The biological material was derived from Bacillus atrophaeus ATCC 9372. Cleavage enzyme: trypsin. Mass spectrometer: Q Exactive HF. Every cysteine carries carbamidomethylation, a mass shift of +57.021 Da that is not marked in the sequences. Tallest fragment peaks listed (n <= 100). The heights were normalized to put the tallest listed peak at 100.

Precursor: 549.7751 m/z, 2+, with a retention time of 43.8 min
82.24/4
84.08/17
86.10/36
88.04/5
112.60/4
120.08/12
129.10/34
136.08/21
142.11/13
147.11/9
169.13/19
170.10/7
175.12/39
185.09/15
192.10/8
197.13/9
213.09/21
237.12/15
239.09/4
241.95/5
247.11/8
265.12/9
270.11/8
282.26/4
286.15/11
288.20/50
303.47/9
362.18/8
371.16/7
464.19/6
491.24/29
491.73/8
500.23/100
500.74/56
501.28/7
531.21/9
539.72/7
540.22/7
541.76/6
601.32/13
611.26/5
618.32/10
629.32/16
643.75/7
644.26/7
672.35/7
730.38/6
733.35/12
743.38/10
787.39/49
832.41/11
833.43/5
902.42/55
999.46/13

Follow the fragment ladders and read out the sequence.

Neutral mass 1097.536 Da (precursor m/z 549.7751, 2+).

Starting from water plus a proton (19.018), the y series reads from the C-terminus:
y1 175.12: +156.10 = R
y? 629.32: +454.20 = a gap of unknown composition
y? 730.38: +101.06 = T
y? 787.39: +57.01 = G
y? 902.42: +115.03 = D
y? 999.46: +97.04 = P
Step from the last y ion to MH+: 99.08 = V

What the steps support is VPDGT<gap 454.20>R; they leave the rest open.

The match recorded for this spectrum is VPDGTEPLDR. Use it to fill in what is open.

EPLD accounts for the 454.20 gap (calc. 454.206).
The peptide's calculated mass is 1097.535 Da.

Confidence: 99%
Peaks accounted for: 86.10 -> imm L/I | 88.04 -> imm D | 169.13 -> a2 | 175.12 -> y1 | 185.09 -> internal PD-CO | 197.13 -> b2 | 213.09 -> internal PD | 270.11 -> internal PDG | 371.16 -> internal PDGT | 491.24 -> y9-H2O++ | 491.73 -> y9-NH3++ | 500.23 -> y9++ | 629.32 -> y5 | 730.38 -> y6 | 787.39 -> y7 | 902.42 -> y8 | 999.46 -> y9